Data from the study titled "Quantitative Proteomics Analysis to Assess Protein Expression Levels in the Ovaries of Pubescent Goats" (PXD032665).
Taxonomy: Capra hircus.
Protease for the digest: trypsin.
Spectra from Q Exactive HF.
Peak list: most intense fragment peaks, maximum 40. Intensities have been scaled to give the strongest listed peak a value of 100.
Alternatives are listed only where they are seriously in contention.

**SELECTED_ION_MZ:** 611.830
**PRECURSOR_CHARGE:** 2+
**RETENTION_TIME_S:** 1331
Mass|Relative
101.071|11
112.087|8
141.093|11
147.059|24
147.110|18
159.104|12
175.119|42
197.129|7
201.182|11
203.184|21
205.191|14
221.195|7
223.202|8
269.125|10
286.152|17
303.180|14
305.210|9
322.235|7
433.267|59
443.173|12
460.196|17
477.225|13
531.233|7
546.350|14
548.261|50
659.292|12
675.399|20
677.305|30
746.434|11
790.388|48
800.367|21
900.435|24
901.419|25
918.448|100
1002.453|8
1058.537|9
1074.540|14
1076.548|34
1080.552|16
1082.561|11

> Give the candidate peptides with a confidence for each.
1. (+304.21)-QLEAC(+71.04)QR, 90%

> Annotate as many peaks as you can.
[(175.12, "y1"), (303.18, "y2"), (477.23, "y3"), (548.26, "y4"), (677.31, "y5"), (790.39, "y6"), (433.27, "b1"), (675.40, "b3"), (746.43, "b4"), (286.15, "y2-NH3"), (460.20, "y3-NH3"), (531.23, "y4-NH3"), (659.29, "y5-H2O"), (101.07, "imm Q"), (112.09, "imm R-NH3")]

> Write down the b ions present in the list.
b1, b3 and b4.

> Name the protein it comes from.
2'-5' oligoadenylate synthase (OAS1, A0A452FBT2), residues 104 to 110; it is shared, with other genes numbering 3.

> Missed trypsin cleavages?
There are none.